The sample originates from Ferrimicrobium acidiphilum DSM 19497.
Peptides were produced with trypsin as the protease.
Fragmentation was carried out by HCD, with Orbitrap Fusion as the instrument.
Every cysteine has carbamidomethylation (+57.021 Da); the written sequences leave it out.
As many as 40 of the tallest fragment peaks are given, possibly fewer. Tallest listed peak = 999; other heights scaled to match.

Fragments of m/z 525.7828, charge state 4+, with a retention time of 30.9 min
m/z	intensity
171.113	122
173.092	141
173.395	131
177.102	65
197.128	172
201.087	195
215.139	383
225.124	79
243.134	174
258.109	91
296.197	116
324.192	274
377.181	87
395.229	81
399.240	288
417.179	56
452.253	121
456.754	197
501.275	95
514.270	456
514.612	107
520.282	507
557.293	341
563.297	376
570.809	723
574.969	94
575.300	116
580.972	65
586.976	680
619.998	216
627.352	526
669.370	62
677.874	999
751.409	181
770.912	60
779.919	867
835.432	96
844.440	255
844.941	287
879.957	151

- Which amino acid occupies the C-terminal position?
  Arginine (R).

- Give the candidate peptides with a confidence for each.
  ELVAEGFTLIDDKPRPGSR
P(correct): 99%

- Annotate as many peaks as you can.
  171.113 is internal-VA; 173.092 is internal-AE-CO; 201.087 is internal-AE; 215.139 is a(2); 225.124 is b(2)-H2O; 243.134 is b(2); 258.109 is internal-AEG; 324.192 is b(3)-H2O; 395.229 is b(4)-H2O; 399.240 is y(7)^2; 452.253 is y(12)^3; 456.754 is y(8)^2; 501.275 is y(13)^3; 514.270 is y(9)^2; 520.282 is y(14)^3; 563.297 is y(15)^3; 570.809 is y(10)^2; 586.976 is y(16)^3; 619.998 is y(17)^3; 627.352 is y(11)^2; 677.874 is y(12)^2; 751.409 is y(13)^2; 770.912 is y(14)-H2O^2; 779.919 is y(14)^2; 835.432 is y(15)-H2O^2; 844.440 is y(15)^2; 844.941 is y(15)^2 13C; 879.957 is y(16)^2

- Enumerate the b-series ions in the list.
  b2.

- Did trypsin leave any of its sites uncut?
  No missed cleavages.

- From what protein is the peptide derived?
  VOC domain-containing protein (FEAC_16490, A0A0D8FUD0), residues 92 to 110.